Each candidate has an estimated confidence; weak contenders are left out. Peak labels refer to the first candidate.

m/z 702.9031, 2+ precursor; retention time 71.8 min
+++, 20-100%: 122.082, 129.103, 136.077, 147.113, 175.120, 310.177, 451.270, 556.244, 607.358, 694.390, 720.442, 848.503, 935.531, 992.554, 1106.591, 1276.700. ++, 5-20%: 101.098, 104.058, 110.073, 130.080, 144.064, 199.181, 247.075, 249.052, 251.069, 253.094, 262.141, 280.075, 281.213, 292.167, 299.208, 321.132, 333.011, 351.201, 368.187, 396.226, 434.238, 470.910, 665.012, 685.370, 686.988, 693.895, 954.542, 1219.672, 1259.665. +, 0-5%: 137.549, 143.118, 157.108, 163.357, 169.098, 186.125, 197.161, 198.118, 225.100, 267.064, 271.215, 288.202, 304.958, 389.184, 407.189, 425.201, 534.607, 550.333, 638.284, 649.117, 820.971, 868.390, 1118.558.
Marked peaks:
* 175.120 = y1
* 288.202 = y2
* 451.270 = y3
* 550.333 = y4
* 607.358 = y5
* 720.442 = y6
* 848.503 = y7
* 935.531 = y8
* 992.554 = y9
* 1106.591 = y10
* 1219.672 = y11
* 1276.700 = y12
* 186.125 = b2
* 299.208 = b3
* 685.370 = b7
* 954.542 = b10
* 157.108 = y1-H2O
* 434.238 = y3-NH3
* 1259.665 = y12-NH3
* 169.098 = b2-NH3
* 396.226 = b4-NH3
* 271.215 = a3
* 693.895 = precursor-H2O++
* 694.390 = precursor-NH3++
* 136.077 = immonium Y
Leading candidate: KGLNGSQIGVYLR - 0.99
Chemical formula: C62H105N19O18 | Theoretical neutral mass: 1403.7885 Da | Intensity explained: 54% | Bonds covered: 12 of 12 | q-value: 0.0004 | Measured neutral mass: 1403.792 Da | Stretches of unproven order: none

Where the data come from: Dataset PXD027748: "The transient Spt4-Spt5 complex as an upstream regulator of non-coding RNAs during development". The sample derives from Paramecium tetraurelia. Sample conditions: material: whole-cell extract; time: beginning of sexual cycle (meiosis); medium: WGP medium, then starved; extract: anti-FLAG immunoprecipitate. The peptides result from digestion with trypsin. The data come from Q Exactive.